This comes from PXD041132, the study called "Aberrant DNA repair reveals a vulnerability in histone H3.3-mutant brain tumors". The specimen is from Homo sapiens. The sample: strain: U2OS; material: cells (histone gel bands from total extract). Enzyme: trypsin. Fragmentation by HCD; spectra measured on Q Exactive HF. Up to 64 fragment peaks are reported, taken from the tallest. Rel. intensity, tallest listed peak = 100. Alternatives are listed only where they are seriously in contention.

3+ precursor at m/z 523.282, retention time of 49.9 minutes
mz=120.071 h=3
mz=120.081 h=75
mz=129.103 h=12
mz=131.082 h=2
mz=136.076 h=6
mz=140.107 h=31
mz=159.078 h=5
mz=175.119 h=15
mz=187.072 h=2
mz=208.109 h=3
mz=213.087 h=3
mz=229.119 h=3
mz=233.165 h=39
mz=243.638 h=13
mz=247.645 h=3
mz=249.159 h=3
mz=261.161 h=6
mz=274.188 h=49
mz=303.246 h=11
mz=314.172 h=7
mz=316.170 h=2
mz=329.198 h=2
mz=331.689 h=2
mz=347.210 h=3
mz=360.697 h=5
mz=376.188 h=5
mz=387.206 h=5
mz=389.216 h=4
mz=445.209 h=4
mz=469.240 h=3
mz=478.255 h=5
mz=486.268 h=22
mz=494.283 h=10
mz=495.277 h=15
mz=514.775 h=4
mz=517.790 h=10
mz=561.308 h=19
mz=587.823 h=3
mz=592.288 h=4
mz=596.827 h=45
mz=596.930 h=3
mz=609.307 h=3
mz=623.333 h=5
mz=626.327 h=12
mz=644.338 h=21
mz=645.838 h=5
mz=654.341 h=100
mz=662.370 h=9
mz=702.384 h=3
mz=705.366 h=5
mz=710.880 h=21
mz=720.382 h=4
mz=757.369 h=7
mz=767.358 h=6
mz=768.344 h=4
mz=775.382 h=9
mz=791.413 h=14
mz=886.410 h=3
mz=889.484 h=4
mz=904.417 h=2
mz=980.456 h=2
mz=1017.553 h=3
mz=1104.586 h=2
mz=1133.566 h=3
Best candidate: FLDASGAK(prop)LDYRR
ID confidence: fairly high
PTMs: propionylation on K8
Formula: C70H110N20O21
Monoisotopic mass: 1566.8154 Da
Intensity explained: 55%
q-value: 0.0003
Organism: Homo sapiens
Observed mass: 1566.824 Da
Stretches of unproven order: G6-L9, Y11-R12
Ion assignments:
m/z 120.081: imm F
m/z 131.082: int AS-CO
m/z 136.076: imm Y
m/z 159.078: int AS
m/z 175.119: y1
m/z 187.072: int DA
m/z 229.119: int LD
m/z 233.165: a2
m/z 247.645: y3++
m/z 261.161: b2
m/z 376.188: b3
m/z 494.283: y3
m/z 517.790: y8++
m/z 561.308: y9++
m/z 587.823: y10-H2O++
m/z 592.288: y4-NH3
m/z 596.827: y10++
m/z 609.307: y4
m/z 654.341: y11++
m/z 705.366: y5-NH3
m/z 710.880: y12++
m/z 889.484: y6-NH3
m/z 1017.553: y8-NH3
m/z 1104.586: y9-NH3